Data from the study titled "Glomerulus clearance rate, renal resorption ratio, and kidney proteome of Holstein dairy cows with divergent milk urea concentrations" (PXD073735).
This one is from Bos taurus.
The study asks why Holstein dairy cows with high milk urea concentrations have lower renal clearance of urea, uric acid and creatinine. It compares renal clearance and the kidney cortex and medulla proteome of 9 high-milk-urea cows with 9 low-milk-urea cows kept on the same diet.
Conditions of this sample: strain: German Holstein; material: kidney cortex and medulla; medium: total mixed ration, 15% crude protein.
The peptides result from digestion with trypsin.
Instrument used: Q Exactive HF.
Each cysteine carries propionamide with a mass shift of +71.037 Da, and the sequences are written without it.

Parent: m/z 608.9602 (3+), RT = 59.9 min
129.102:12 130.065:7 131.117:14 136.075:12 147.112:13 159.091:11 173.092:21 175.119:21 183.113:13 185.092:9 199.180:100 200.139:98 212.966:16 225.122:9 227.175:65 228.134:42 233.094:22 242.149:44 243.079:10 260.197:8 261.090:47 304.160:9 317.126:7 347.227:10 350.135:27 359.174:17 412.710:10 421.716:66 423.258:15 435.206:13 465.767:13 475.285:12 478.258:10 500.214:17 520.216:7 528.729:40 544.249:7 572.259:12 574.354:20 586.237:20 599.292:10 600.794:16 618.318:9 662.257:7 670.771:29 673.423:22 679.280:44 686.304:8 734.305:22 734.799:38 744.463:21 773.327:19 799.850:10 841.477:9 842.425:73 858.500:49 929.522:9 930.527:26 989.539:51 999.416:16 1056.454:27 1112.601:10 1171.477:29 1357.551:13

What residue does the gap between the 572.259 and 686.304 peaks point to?
Between the peaks lies a gap of 114.045, matching asparagine (N), for which the residue mass is 114.043.

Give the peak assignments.
159.091,imm. W
175.119,y1
199.180,a2
227.175,b2
304.160,y2
435.206,y3
500.214,y8²⁺
520.216,y9-NH3²⁺
528.729,y9²⁺
572.259,y4
586.237,y10²⁺
670.771,y11-NH3²⁺
679.280,y11²⁺
686.304,y5
734.305,y12-H2O²⁺
734.799,y12-NH3²⁺
773.327,y6
799.850,y13²⁺
999.416,y8
1056.454,y9
1171.477,y10
1357.551,y11

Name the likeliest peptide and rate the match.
{"LIIQWN[+0.9840]GPESNHMER": "99%"}

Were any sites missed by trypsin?
There are none.